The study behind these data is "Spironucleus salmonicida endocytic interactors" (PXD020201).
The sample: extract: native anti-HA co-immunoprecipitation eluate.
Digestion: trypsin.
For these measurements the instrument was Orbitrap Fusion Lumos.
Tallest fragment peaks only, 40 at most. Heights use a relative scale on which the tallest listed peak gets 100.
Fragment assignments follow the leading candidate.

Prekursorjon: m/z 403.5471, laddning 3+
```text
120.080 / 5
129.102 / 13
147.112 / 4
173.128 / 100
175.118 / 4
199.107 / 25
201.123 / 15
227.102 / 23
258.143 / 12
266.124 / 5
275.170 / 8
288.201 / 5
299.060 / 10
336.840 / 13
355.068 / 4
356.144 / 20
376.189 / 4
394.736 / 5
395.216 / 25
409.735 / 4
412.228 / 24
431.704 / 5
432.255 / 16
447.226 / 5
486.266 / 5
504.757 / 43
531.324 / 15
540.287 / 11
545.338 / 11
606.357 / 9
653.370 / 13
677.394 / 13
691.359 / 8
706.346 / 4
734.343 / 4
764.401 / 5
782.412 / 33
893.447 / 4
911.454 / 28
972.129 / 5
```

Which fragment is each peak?
147.112 y1 +K, 275.170 y2 +Q, 412.228 y3 +H, 540.287 y4 +Q, 653.370 y5 +I, 782.412 y6 +E, 911.454 y7 +E, 504.757 y8^2 +P, 336.840 y8^3, 201.123 b2 +SI, 129.102 y1-H2O, 258.143 y2-NH3, 764.401 y6-H2O, 893.447 y7-H2O, 447.226 y7-H2O^2, 173.128 a2, 199.107 PE-CO internal, 227.102 PE internal, 266.124 QH internal, 356.144 PEE internal, 734.343 PEEIQH internal

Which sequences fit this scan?
SIPEEIQHQK
Match confidence: 0.99
Alternative assignments: none close